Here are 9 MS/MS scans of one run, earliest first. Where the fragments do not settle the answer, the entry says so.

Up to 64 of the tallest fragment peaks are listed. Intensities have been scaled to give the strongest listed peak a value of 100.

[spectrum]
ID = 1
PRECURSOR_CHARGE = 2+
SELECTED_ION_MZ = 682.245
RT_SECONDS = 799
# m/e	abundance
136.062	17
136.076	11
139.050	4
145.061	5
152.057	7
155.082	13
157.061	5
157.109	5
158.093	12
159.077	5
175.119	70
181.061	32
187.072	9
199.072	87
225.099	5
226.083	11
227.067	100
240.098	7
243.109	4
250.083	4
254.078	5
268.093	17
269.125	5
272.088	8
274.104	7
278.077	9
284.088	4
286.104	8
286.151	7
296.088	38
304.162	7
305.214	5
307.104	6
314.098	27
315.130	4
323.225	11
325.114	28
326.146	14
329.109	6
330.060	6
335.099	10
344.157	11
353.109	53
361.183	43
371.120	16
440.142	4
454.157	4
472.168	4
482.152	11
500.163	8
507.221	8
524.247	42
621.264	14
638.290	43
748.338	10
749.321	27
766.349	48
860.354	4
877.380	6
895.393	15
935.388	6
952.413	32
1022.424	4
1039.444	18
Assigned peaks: 175.119 is y1 +R, 304.162 is y2 +E, 361.183 is y3 +G, 524.247 is y4 +Y, 638.290 is y5 +N, 766.349 is y6 +Q, 895.393 is y7 +E, 952.413 is y8 +G, 1039.444 is y9 +S, 157.109 is y1-H2O, 158.093 is y1-NH3, 286.151 is y2-H2O, 344.157 is y3-NH3, 507.221 is y4-NH3, 621.264 is y5-NH3, 748.338 is y6-H2O, 749.321 is y6-NH3, 877.380 is y7-H2O, 935.388 is y8-NH3, 1022.424 is y9-NH3, 227.067 is b2-H3PO4, 314.098 is b3-H3PO4, 371.120 is b4-H3PO4, 500.163 is b5-H3PO4, 145.061 is internal SG, 159.077 is internal GE-CO, 187.072 is internal GE, 243.109 is internal QN, 274.104 is internal SGE, 315.130 is internal GEQ, 136.076 is imm Y
First choice: (+42.01)-S(+79.97)DSGEQNYGER
Reliability: 90%
Could also be: (+42.01)-SDS(+79.97)GEQNYGER - 5%
Positional isomers that this scan does not fully resolve.
Residues whose order the peaks leave open: S1-D2

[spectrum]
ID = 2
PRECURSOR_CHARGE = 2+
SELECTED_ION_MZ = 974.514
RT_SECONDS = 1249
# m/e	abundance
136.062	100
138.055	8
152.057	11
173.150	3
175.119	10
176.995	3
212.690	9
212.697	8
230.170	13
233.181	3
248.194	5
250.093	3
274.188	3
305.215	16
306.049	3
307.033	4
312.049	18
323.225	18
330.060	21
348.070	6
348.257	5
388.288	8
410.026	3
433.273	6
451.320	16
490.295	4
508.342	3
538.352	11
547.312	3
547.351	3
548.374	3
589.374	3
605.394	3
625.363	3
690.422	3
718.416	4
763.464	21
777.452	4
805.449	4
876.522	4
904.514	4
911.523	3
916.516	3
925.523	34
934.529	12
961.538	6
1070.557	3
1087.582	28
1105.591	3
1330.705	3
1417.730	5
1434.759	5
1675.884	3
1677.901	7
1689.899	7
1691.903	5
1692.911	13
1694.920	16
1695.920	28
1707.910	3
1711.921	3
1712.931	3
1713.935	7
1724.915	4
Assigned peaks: 451.320 is y1 +K(+304.21), 538.352 is y2 +S, 763.464 is y4 +PQ, 433.273 is b1 +(+304.21)-Q, 589.374 is b2 +R, 718.416 is b3 +E, 805.449 is b4 +S, 904.514 is b5 +V, 961.538 is b6 +G, 1087.582 is b8-H3PO4, 690.422 is a3, 777.452 is a4, 876.522 is a5, 925.523 is precursor-H3PO4(2+), 305.215 is whole tag
First choice: (+304.21)-QRESVGGS(+79.97)PQSK(+304.21)
Reliability: 99%
Residues whose order the peaks leave open: G7-S8, P9-Q10

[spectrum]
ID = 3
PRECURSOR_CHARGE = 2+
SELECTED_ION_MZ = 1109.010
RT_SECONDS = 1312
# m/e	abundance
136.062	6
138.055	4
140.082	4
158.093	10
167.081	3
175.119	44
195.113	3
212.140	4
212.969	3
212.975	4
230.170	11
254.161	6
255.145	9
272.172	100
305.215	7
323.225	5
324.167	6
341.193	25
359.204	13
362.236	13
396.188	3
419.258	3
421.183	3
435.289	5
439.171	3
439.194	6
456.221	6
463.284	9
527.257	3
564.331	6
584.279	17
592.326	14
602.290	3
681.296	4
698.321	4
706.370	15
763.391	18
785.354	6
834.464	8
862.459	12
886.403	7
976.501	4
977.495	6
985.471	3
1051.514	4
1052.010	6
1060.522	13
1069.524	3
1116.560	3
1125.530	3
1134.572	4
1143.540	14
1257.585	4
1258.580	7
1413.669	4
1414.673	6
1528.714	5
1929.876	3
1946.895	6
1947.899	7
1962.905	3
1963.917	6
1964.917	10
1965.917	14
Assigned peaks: 175.119 is y1 +R, 272.172 is y2 +P, 439.171 is y3 +S(+79.97), 362.236 is b1 +(+304.21)-G, 463.284 is b2 +T, 592.326 is b3 +E, 706.370 is b4 +N, 763.391 is b5 +G, 862.459 is b6 +V, 976.501 is b7 +N, 1134.572 is b9 +GT, 158.093 is y1-NH3, 254.161 is y2-H2O, 255.145 is y2-NH3, 341.193 is y3-H3PO4, 456.221 is y4-H3PO4, 527.257 is y5-H3PO4, 584.279 is y6-H3PO4, 698.321 is y7-H3PO4, 785.354 is y8-H3PO4, 886.403 is y9-H3PO4, 985.471 is y10-H3PO4, 1143.540 is y12-H3PO4, 1257.585 is y13-H3PO4, 1413.669 is y15-H3PO4, 1116.560 is b9-H2O, 435.289 is a2, 564.331 is a3, 834.464 is a6, 305.215 is whole tag, 1414.673 is y15-H3PO4 iso1
First choice: (+304.21)-GTENGVNGTVTSNGADS(+79.97)PR
Reliability: 99%
Residues whose order the peaks leave open: G8-T9, V10-D16

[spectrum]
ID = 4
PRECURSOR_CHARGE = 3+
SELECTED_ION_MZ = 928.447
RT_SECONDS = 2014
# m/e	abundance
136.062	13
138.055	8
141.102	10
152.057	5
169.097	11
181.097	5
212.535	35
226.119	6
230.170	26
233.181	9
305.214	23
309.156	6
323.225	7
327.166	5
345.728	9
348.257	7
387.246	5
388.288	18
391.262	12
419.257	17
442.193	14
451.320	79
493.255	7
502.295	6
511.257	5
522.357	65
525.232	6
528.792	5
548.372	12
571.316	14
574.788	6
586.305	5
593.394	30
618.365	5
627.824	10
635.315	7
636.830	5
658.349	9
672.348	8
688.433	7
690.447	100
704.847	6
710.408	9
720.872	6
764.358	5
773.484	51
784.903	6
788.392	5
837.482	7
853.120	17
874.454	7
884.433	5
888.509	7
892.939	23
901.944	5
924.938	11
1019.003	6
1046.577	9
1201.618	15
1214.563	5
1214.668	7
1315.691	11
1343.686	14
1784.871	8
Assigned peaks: 451.320 is y1 +K(+304.21), 522.357 is y2 +A, 593.394 is y3 +A, 690.447 is y4 +P, 345.728 is y4(2+), 837.482 is y5 +M(+15.99), 419.257 is b1 +(+304.21)-N, 773.484 is y5-CH4SO, 888.509 is y6-CH4SO, 1046.577 is y8-CH4SO, 1214.668 is y10-CH4SO, 874.454 is y15-H2O(2+), 502.295 is b2-CH4SO, 635.315 is b3-H3PO4, 764.358 is b4-H3PO4, 574.788 is b7-H3PO4(2+), 788.392 is b12-H3PO4(2+), 924.938 is b15-H3PO4(2+), 391.262 is a1, 141.102 is internal AP-CO, 169.097 is internal AP, 226.119 is internal PAG, 327.166 is internal PAGT, 442.193 is internal PAGTD, 305.214 is whole tag
First choice: (+304.21)-NM(+15.99)S(+79.97)EREVSTAPAGTDM(+15.99)PAAK(+304.21)
Reliability: 85%
Could also be: (+304.21)-NM(+15.99)SEREVS(+79.97)TAPAGTDM(+15.99)PAAK(+304.21) - 5%; (+304.21)-NM(+15.99)SEREVST(+79.97)APAGTDM(+15.99)PAAK(+304.21) - 5%
Positional isomers that this scan does not fully resolve.
Residues whose order the peaks leave open: M2-D15

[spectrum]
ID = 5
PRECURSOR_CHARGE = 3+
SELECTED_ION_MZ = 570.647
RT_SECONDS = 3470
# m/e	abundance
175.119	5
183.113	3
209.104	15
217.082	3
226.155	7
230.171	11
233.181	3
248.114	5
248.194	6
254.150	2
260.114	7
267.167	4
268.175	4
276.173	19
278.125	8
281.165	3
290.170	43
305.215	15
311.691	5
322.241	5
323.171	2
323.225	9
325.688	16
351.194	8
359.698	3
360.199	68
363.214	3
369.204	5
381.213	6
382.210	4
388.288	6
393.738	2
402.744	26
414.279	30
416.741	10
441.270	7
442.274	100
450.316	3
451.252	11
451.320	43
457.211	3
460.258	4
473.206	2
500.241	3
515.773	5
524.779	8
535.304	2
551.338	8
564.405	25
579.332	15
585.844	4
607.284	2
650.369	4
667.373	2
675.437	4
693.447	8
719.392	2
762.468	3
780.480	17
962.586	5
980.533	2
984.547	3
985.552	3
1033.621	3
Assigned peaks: 451.320 is y1 +K(+304.21), 564.405 is y2 +L, 693.447 is y3 +E, 780.480 is y4 +S, 442.274 is b1 +(+304.21)-H, 579.332 is b2 +H, 290.170 is b2(2+), 650.369 is b3 +A, 325.688 is b3(2+), 675.437 is y3-H2O, 762.468 is y4-H2O, 962.586 is y6-H3PO4, 1033.621 is y7-H3PO4, 585.844 is y8-H3PO4(2+), 281.165 is b2-H2O(2+), 719.392 is b4-H3PO4, 360.199 is b4-H3PO4(2+), 416.741 is b5-H3PO4(2+), 460.258 is b6-H3PO4(2+), 500.241 is b6-H2O(2+), 524.779 is b7-H3PO4(2+), 414.279 is a1, 551.338 is a2, 209.104 is internal HA, 217.082 is internal SE, 305.215 is whole tag
First choice: (+304.21)-HHAS(+79.97)ISELK(+304.21)
Reliability: 99%
Residues whose order the peaks leave open: S4-I5

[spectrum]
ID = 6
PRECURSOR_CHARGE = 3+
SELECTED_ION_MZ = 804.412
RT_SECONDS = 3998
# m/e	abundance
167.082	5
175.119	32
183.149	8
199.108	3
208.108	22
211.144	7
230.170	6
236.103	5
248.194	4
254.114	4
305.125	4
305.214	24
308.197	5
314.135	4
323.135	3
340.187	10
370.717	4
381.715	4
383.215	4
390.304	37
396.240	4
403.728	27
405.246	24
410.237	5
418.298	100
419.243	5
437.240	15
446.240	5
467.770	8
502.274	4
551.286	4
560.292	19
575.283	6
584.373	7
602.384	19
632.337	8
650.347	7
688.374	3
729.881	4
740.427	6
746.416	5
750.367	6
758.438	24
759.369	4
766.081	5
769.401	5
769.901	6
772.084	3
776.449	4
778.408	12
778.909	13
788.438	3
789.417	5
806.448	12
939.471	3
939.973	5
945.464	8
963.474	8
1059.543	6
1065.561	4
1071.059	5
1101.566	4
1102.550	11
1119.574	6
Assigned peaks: 175.119 is y1 +R, 806.448 is y7, 403.728 is y7(2+), 1119.574 is y10 +PTD, 560.292 is y10(2+), 729.881 is y13(2+) +PLE, 778.408 is y14(2+) +P, 418.298 is b1 +(+304.21)-L, 602.384 is b3 +PS, 502.274 is y4-NH3, 688.374 is y6-NH3, 788.438 is y7-H2O, 789.417 is y7-NH3, 1101.566 is y10-H2O, 1102.550 is y10-NH3, 551.286 is y10-H2O(2+), 769.401 is y14-H2O(2+), 769.901 is y14-NH3(2+), 584.373 is b3-H2O, 758.438 is b5-H3PO4, 390.304 is a1, 183.149 is internal PL-CO, 199.108 is internal PT, 211.144 is internal PL, 308.197 is internal PPL, 314.135 is internal PTD, 340.187 is internal PLE, 437.240 is internal PPLE, 305.214 is whole tag, 778.909 is y14(2+) iso1
First choice: (+304.21)-LPSSS(+79.97)PPLEPTDTSVTSRR
Reliability: 70%
Could also be: (+304.21)-LPSS(+79.97)SPPLEPTDTSVTSRR - 20%; none of these - 10%
Positional isomers that this scan does not fully resolve.

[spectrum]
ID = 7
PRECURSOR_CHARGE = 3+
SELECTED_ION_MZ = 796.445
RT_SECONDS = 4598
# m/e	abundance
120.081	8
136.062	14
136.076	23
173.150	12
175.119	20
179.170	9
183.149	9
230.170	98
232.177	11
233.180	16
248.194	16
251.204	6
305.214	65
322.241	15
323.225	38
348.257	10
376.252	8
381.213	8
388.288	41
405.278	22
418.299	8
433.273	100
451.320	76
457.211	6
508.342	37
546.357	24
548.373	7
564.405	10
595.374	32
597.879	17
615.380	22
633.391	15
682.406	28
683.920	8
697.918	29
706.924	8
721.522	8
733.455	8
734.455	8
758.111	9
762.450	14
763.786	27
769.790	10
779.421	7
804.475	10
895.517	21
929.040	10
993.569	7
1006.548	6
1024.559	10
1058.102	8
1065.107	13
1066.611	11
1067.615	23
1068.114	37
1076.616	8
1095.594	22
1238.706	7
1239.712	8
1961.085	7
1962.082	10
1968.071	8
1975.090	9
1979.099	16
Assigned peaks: 451.320 is y1 +K(+304.21), 508.342 is y2 +G, 595.374 is y3 +S, 682.406 is y4 +S, 895.517 is y6 +VN, 1024.559 is y7 +E, 1095.594 is y8 +A, 433.273 is b1 +(+304.21)-Q, 546.357 is b2 +I, 779.421 is y5-NH3, 1006.548 is y7-H2O, 929.040 is y12-H3PO4(2+), 615.380 is b3-H3PO4, 762.450 is b4-H3PO4, 597.879 is b5-H3PO4(2+), 633.391 is b6-H3PO4(2+), 697.918 is b7-H3PO4(2+), 804.475 is b9-H3PO4(2+), 405.278 is a1, 763.786 is precursor-H3PO4(3+), 120.081 is imm F, 305.214 is whole tag
First choice: (+304.21)-QIS(+79.97)FK(+304.21)AEVNSSGK(+304.21)
Reliability: 99%
Residues whose order the peaks leave open: S3-K5, V8-N9

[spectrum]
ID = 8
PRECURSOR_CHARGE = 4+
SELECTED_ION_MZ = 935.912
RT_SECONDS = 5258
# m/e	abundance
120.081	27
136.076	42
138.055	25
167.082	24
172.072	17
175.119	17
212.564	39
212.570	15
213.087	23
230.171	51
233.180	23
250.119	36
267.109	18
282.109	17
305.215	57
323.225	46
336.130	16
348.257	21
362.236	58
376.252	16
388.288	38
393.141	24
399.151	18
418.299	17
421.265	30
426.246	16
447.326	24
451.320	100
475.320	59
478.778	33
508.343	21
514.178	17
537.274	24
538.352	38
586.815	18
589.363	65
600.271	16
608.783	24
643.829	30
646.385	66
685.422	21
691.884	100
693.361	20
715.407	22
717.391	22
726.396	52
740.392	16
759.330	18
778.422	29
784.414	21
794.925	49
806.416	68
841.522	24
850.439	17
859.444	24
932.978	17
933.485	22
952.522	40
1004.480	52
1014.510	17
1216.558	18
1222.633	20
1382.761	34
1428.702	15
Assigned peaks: 451.320 is y1 +K(+304.21), 538.352 is y2 +S, 685.422 is y3 +F, 841.522 is y4 +R, 421.265 is y4(2+), 478.778 is y5(2+) +D, 586.815 is y7(2+) +SE, 1382.761 is y9 +PL, 691.884 is y9(2+), 362.236 is b1 +(+304.21)-G, 475.320 is b2 +L, 589.363 is b3 +N, 646.385 is b4 +G, 806.416 is b5 +C(+57.02), 726.396 is y10-H3PO4(2+), 794.925 is y11-H3PO4(2+), 859.444 is y12-H3PO4(2+), 932.978 is y13-H3PO4(2+), 1014.510 is y14-H3PO4(2+), 1004.480 is b7-H3PO4, 1216.558 is b9-H3PO4, 447.326 is a2, 778.422 is a5, 172.072 is internal NG, 213.087 is internal PD, 267.109 is internal EH, 399.151 is internal PDAD, 514.178 is internal PDADD, 120.081 is imm F, 136.076 is imm Y, 305.215 is whole tag, 933.485 is y13-H3PO4(2+) iso1
First choice: (+304.21)-GLNGC(+57.02)ES(+79.97)PDADDYFEHS(+79.97)PLSEDRFSK(+304.21)
Reliability: 99%
Residues whose order the peaks leave open: E6-S17, P18-L19, S20-E21

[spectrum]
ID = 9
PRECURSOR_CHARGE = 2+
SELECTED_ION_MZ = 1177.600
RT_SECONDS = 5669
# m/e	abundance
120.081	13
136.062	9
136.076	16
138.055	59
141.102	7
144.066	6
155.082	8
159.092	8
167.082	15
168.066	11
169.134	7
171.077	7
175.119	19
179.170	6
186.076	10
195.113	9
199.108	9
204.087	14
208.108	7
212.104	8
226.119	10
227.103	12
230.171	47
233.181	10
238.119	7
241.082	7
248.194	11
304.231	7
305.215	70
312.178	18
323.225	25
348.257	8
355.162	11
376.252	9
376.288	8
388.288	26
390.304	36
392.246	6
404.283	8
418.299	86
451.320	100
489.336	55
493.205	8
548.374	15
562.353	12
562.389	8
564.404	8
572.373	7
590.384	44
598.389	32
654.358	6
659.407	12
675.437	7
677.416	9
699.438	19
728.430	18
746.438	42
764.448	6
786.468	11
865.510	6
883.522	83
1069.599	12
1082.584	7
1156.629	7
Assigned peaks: 451.320 is y1 +K(+304.21), 598.389 is y2 +F, 699.438 is y3 +T, 786.468 is y4 +S, 883.522 is y5 +P, 1069.599 is y6 +W, 1156.629 is y7 +S, 418.299 is b1 +(+304.21)-L, 489.336 is b2 +A, 590.384 is b3 +T, 677.416 is b4 +S, 865.510 is y5-H2O, 572.373 is b3-H2O, 659.407 is b4-H2O, 746.438 is b5-H3PO4, 390.304 is a1, 562.389 is a3, 199.108 is internal PE-CO, 227.103 is internal PE, 355.162 is internal PEQ, 120.081 is imm F, 159.092 is imm W, 305.215 is whole tag
First choice: (+304.21)-LATSS(+79.97)PEQSWPSTFK(+304.21)
Reliability: 90%
Could also be: (+304.21)-LATSSPEQS(+79.97)WPSTFK(+304.21) - 5%
Positional isomers that this scan does not fully resolve.
Residues whose order the peaks leave open: S5-Q8

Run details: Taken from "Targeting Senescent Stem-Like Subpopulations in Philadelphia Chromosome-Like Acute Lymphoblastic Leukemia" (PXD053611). The sample was prepared from Mus musculus. The study looks for mechanisms of therapeutic escape in CRLF2-rearranged Ph-like acute lymphoblastic leukemia patient-derived xenografts treated in vivo with the JAK inhibitor ruxolitinib. Leukemia cells harvested at five treatment timepoints from two xenograft models were combined in one TMT16 phosphoproteomics pool. The pool was fractionated, and each run is one fraction. The protease used was trypsin. Peptides were fragmented with HCD and the spectra were recorded on Q Exactive HF.